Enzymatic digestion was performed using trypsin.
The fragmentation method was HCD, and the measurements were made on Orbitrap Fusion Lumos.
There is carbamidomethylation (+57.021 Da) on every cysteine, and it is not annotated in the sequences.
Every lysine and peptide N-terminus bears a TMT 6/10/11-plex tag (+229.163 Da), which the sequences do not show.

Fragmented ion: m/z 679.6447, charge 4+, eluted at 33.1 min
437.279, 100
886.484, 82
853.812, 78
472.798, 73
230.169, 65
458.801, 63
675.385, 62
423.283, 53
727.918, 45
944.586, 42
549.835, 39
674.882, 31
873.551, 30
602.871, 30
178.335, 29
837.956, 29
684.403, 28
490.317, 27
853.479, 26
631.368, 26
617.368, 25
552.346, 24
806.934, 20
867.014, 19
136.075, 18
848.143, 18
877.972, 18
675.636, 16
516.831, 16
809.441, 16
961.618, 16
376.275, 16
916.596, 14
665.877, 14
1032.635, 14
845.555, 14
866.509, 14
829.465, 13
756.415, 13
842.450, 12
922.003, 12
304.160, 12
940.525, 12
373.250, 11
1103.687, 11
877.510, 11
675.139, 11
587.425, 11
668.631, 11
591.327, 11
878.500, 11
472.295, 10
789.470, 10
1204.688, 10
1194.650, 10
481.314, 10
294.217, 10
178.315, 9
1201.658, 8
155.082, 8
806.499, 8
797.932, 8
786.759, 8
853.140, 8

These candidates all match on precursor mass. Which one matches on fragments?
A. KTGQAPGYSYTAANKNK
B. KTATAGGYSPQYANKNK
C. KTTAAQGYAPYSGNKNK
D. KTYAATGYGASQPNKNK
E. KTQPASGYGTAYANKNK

Answer: A
The number of matched b and y ions is 29 for A, 9 for B, 7 for C, 8 for D and 11 for E.

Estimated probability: 99%
Interpreted peaks: 136.075 = imm Y, 155.082 = internal-PG, 230.169 = cleaved tag, 294.217 = b1++, 373.250 = b3++, 376.275 = y1, 437.279 = b4++, 472.798 = b5++, 481.314 = y4++, 490.317 = y2, 516.831 = y5++, 549.835 = b7++, 552.346 = y6++, 587.425 = b1, 591.327 = y12+++, 602.871 = y7++, 631.368 = b8++, 665.877 = b9-H2O++, 674.882 = b9++, 675.139 = parent-H2O++++, 675.385 = parent-NH3++++, 675.636 = parent-NH3++++ 13C, 684.403 = y8++, 727.918 = y9++, 756.415 = b10++, 797.932 = b11-H2O++, 806.934 = b11++, 809.441 = y10++, 837.956 = y11++, 842.450 = b12++, 845.555 = a4, 873.551 = b4, 877.972 = b13++, 886.484 = y12++, 916.596 = a5, 922.003 = y13++, 944.586 = b5, 961.618 = y4, 1103.687 = y6